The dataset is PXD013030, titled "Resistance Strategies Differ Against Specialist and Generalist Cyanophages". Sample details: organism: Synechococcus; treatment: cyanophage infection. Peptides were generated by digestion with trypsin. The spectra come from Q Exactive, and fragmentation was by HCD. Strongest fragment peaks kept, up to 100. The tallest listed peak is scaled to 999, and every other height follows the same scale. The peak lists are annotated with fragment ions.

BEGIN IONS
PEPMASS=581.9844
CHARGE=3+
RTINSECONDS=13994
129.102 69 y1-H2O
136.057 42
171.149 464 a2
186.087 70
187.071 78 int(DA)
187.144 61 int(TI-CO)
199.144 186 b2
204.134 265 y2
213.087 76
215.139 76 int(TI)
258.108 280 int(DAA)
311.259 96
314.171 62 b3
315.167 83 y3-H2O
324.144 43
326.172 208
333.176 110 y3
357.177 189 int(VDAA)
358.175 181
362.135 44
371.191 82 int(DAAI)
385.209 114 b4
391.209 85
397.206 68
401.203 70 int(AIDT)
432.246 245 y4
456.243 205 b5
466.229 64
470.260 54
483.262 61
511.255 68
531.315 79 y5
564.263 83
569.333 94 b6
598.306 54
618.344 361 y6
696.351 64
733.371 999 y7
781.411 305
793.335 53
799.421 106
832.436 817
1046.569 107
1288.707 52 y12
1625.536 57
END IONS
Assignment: VVDAAIDTIIDSVVEGK, 99%
Chemical formula: C76H130N18O28; Precursor error: +0.7 ppm; Explained intensity: 60%; Backbone bonds with an ion: 11 of 16; Termini: one end was not made by the enzyme